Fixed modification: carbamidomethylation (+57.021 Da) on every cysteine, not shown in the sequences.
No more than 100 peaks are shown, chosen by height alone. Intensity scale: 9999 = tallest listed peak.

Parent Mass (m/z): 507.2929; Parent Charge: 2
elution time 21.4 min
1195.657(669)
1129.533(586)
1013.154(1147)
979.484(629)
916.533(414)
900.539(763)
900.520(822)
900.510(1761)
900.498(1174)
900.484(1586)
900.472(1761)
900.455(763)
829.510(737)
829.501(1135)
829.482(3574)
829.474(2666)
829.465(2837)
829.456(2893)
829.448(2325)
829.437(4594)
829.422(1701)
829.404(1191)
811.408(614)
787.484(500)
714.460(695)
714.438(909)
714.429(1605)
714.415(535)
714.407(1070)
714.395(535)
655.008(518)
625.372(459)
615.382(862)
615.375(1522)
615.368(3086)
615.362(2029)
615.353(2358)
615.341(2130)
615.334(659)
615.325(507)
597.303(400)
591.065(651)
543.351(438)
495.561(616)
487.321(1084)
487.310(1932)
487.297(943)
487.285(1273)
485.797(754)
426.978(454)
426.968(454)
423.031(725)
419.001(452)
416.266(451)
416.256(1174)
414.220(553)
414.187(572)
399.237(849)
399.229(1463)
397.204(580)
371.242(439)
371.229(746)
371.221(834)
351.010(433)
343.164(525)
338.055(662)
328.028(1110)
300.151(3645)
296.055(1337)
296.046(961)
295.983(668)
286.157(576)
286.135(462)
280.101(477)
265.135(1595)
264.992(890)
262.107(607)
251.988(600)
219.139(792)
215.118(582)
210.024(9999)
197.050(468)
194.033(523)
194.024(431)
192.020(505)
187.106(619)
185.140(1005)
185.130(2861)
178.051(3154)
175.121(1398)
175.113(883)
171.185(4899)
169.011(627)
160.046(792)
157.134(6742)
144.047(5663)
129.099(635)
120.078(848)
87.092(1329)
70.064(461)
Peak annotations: 175.121 y1 | 416.266 y3 | 487.297 y4 | 615.353 y5 | 714.429 y6 | 829.456 y7 | 900.484 y8 | 185.130 b2 | 300.151 b3 | 399.229 b4 | 286.157 y2-NH3 | 399.237 y3-NH3 | 157.134 a2 | 371.229 a4 | 343.164 int. DVQ
Hits:
- LADVQALQR, 99%
Precursor error: +4.6 ppm
Share of listed intensity explained: 21%
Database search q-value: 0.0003
Observed mass: 1012.571 Da
Order taken from the database: L7-Q8

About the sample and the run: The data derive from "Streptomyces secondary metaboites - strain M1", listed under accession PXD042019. The sample was prepared from Streptomyces globisporus. A Streptomyces globisporus isolate (strain M1) from the rhizosphere of a traditional medicinal plant was characterised as a source of antimicrobial secondary metabolites. Its intracellular proteome from mycelium of a three-day broth culture was profiled by a single label-free shotgun proteomics run. Proteins were subjected to digestion with trypsin. The experiment used TripleTOF 5600 as its mass spectrometer.